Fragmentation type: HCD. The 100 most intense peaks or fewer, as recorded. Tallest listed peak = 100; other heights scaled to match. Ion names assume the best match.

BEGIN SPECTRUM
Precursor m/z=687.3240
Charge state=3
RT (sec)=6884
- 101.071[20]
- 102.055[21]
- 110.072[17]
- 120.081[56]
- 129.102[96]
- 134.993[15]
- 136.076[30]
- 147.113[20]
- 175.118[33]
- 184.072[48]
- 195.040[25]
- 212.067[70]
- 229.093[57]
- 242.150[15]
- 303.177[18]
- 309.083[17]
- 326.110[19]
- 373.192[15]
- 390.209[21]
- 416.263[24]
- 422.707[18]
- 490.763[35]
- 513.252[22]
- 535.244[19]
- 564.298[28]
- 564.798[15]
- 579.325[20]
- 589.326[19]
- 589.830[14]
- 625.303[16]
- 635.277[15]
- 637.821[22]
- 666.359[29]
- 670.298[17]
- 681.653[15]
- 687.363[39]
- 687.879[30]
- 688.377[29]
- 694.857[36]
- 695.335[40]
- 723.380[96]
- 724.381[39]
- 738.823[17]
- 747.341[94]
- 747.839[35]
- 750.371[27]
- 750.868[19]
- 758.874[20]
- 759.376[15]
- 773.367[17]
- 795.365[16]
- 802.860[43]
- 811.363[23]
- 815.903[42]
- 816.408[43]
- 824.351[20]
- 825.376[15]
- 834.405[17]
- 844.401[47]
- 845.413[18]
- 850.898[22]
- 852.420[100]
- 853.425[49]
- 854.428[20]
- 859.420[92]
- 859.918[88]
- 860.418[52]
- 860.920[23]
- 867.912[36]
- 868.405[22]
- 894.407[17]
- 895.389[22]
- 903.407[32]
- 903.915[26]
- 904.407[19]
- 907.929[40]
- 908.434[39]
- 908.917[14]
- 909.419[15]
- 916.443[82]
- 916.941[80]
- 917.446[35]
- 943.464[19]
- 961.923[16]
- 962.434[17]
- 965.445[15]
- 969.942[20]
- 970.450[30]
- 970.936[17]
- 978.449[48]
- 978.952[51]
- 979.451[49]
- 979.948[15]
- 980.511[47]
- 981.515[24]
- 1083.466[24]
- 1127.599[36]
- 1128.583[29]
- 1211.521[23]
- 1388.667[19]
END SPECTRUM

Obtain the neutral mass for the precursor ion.
It comes to 2058.950 Da, via (m/z − 1.00728) × 3.

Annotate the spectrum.
175.118 y1 +R
303.177 y2 +Q
416.263 y3 +I
579.325 y4 +Y
666.359 y5 +S
723.380 y6 +G
852.420 y7 +E
980.511 y8 +K
490.763 y8++
564.298 y9++ +F
694.857 y11++ +NF
758.874 y12++ +Q
815.903 y13++ +N
859.420 y14++ +S
916.443 y15++ +N
229.093 b2 +NN
834.405 y7-H2O
750.371 y12-NH3++
850.898 y14-NH3++
907.929 y15-NH3++
212.067 b2-NH3
326.110 b3-NH3
681.653 prec-NH3+++
242.150 int. IQ
101.071 imm. Q
102.055 imm. E
120.081 imm. F
136.076 imm. Y
564.798 y9++ M+1
724.381 y6 M+1
750.868 y12-NH3++ M+1
759.376 y12++ M+1
816.408 y13++ M+1
853.425 y7 M+1
854.428 y7 M+2
859.918 y14++ M+1
860.418 y14++ M+2
860.920 y14++ M+3
908.434 y15-NH3++ M+1
916.941 y15++ M+1
917.446 y15++ M+2
981.515 y8 M+1

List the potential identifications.
1) NNNSNQNFFKEGSYIQR | 0.99